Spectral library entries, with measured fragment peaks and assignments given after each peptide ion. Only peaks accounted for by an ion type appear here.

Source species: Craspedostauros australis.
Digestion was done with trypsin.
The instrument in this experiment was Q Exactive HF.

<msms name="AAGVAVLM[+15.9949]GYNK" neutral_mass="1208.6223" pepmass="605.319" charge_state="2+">
<masses>84.081 86.097 115.087 129.102 130.087 136.076 143.082 143.118 147.112 157.098 171.113 200.103 228.134 244.129 261.127 261.154 271.176 299.171 342.213 370.207 481.241 564.279 628.276 677.359 741.357 776.427 840.427 847.464 911.464 1003.558 1010.533 1067.547</masses>
<heights>1029 2488 3208 10000 792 2463 4648 826 1853 1885 1133 8354 2803 748 559 1814 8452 4109 1578 1719 2571 1130 2622 3186 4900 2573 3962 5308 8398 942 553 1505</heights>
<annotation>"imm K-NH3" "imm L/I" "a2+" "y1-H2O+" "y1-NH3+" "imm Y" "b2+" "internal VA-CO" "y1+" "internal GV" "internal VA" "b3+" "internal AGV" "y2-NH3+" "internal LM[+15.9949]" "y2+" "a4+" "b4+" "a5+" "b5+" "y4+" "y5-CH4SO+" "y5+" "y6-CH4SO+" "y6+" "y7-CH4SO+" "y7+" "y8-CH4SO+" "y8+" "y10-CH4SO+" "y9+" "y10+"</annotation>
</msms>
Match confidence: 0.99

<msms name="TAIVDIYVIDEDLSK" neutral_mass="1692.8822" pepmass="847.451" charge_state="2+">
<masses>129.103 136.076 145.097 147.113 173.092 173.128 185.129 185.165 201.122 213.160 268.167 286.176 328.188 347.229 385.245 392.183 401.205 462.256 482.261 491.252 500.272 591.302 706.323 819.420 918.473 1081.543 1194.610 1195.611 1309.633 1408.712</masses>
<heights>1084 2426 3228 1522 8452 2194 1357 1539 2084 1351 1137 9727 3440 1559 1793 1624 1272 1516 2118 1869 4053 3445 4116 5684 4790 10000 1552 1716 4614 3259</heights>
<annotation>"y1-H2O+" "imm Y" "a2+" "y1+" "b2+" "internal LS-CO" "internal AI" "internal IV-CO" "internal LS" "internal IV" "b3-H2O+" "b3+" "internal IVD" "y3+" "b4+" "internal DIY" "y7-H2O++" "y4+" "b5-H2O+" "internal VDIY" "b5+" "y5+" "y6+" "y7+" "y8+" "y9+" "y10+" "y10+ 13C" "y11+" "y12+"</annotation>
</msms>
Match confidence: 0.99

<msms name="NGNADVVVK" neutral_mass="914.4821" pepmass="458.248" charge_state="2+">
<masses>72.081 84.081 87.056 88.040 129.102 130.086 144.077 147.113 155.045 172.071 246.182 269.087 271.176 286.116 345.249 444.316 559.342 630.380 744.435 801.446</masses>
<heights>4710 1449 7372 10000 3265 2540 3757 7704 2216 4449 3661 1512 1169 1352 2717 3646 2067 7056 1225 1658</heights>
<annotation>"imm V" "imm K-NH3" "a1+" "imm D" "y1-H2O+" "y1-NH3+" "a2+" "y1+" "b2-NH3+" "b2+" "y2+" "b3-NH3+" "y5-H2O++" "b3+" "y3+" "y4+" "y5+" "y6+" "y7+" "y8+"</annotation>
</msms>
Match confidence: 0.99

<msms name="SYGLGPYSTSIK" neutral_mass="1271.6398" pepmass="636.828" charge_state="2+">
<masses>127.087 129.102 130.086 136.076 143.117 147.113 155.082 171.113 173.128 201.124 223.107 251.102 308.123 347.232 398.215 448.277 535.312 795.420 852.444 965.522 1022.551</masses>
<heights>843 3850 742 3057 3101 2340 800 1135 667 585 10000 3088 5664 557 638 746 840 1899 5430 767 2683</heights>
<annotation>"internal GP-CO" "y1-H2O+" "y1-NH3+" "imm Y" "internal GL-CO" "y1+" "internal GP" "internal GL" "internal SI-CO" "internal SI" "a2+" "b2+" "b3+" "y3+" "y7++" "y4+" "y5+" "y7+" "y8+" "y9+" "y10+"</annotation>
</msms>
Match confidence: 0.99

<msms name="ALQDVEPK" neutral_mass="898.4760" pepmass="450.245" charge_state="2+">
<masses>70.066 72.081 84.045 84.081 86.097 101.071 102.055 129.102 130.086 147.113 157.133 185.128 201.123 226.154 229.117 242.150 244.092 244.165 313.188 343.163 349.179 355.197 358.185 373.206 472.202 472.277 587.308 697.351 698.336 715.361</masses>
<heights>285 728 515 205 6035 1383 351 559 158 327 10000 2693 162 516 148 582 466 3784 306 252 751 745 165 301 384 591 1886 344 1085 1489</heights>
<annotation>"imm P" "imm V" "imm E-H2O" "imm K-NH3" "imm L/I" "imm Q" "imm E" "y1-H2O+" "y1-NH3+" "y1+" "a2+" "b2+" "internal VE-CO" "y2-H2O+" "internal VE" "internal LQ" "internal QD" "y2+" "b3+" "internal QDV" "y6-H2O++" "y3-H2O+" "y6++" "y3+" "internal QDVE" "y4+" "y5+" "y6-H2O+" "y6-NH3+" "y6+"</annotation>
</msms>
Match confidence: 0.99

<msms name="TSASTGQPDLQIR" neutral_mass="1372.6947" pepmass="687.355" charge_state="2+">
<masses>101.071 159.077 161.093 171.076 175.119 186.087 189.087 242.113 260.124 287.137 329.146 341.148 347.156 416.261 430.195 529.345 615.276 741.424 869.482 926.504 1027.550 1114.582</masses>
<heights>440 612 1119 2209 1333 2144 1838 2546 886 576 699 387 521 505 421 1807 396 10000 958 4551 1842 2075</heights>
<annotation>"imm Q" "internal SA" "a2+" "b2-H2O+" "y1+" "internal GQ" "b2+" "b3-H2O+" "b3+" "internal TGQ" "b4-H2O+" "internal QPD" "b4+" "y3+" "b5-H2O+" "y4+" "b7-H2O+" "y6+" "y7+" "y8+" "y9+" "y10+"</annotation>
</msms>
Match confidence: 0.99